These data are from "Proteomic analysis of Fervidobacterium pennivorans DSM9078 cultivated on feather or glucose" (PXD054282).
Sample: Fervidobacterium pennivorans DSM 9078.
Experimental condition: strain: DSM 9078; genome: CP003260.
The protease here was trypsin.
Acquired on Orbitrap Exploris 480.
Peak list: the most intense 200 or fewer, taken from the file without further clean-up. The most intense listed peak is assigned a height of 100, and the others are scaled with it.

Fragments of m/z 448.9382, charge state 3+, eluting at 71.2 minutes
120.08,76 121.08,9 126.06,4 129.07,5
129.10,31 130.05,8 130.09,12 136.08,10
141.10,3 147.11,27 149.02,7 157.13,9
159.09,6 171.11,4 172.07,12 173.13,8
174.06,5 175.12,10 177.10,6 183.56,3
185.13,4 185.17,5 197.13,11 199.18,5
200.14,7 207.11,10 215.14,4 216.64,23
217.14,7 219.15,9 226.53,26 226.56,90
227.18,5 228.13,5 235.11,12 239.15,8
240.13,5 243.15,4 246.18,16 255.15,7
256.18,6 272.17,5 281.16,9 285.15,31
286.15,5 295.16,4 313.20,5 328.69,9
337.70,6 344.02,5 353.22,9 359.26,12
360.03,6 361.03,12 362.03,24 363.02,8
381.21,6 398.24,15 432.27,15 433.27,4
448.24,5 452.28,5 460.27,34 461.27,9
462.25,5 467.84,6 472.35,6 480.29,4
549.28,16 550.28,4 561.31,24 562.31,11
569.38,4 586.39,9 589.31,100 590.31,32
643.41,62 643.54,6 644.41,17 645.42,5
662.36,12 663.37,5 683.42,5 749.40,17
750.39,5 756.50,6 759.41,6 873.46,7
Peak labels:
147.11,y1+
246.18,y2+
359.26,y3+
472.35,y4+
586.39,y5+
643.41,y6+
756.50,y7+
256.18,b2+
313.20,b3+
460.27,b4+
589.31,b5+
295.16,b5++
759.41,b7+
873.46,b8+
129.10,y1-H2O+
130.09,y1-NH3+
239.15,b2-NH3+
120.08,b2-NH3++
286.15,b5-H2O++
432.27,a4+
561.31,a5+
285.15,internal-IGN
398.24,internal-IGNL
461.27,b4+ isotope
562.31,a5+ isotope
590.31,b5+ isotope
644.41,y6+ isotope
645.42,y6+ 2nd isotope
Peptide matches:
#1 VRGFEIGNLLVK, 99%
Formula: C62H105N17O16
Theoretical neutral mass: 1343.7925 Da
Bonds covered: 10 of 11
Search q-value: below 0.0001
Protein: Thioredoxin reductase (Ferpe_0870, H9UBU1)
Organism: Fervidobacterium pennivorans
Neutral mass: 1343.793 Da
Stretches of unproven order: V1-R2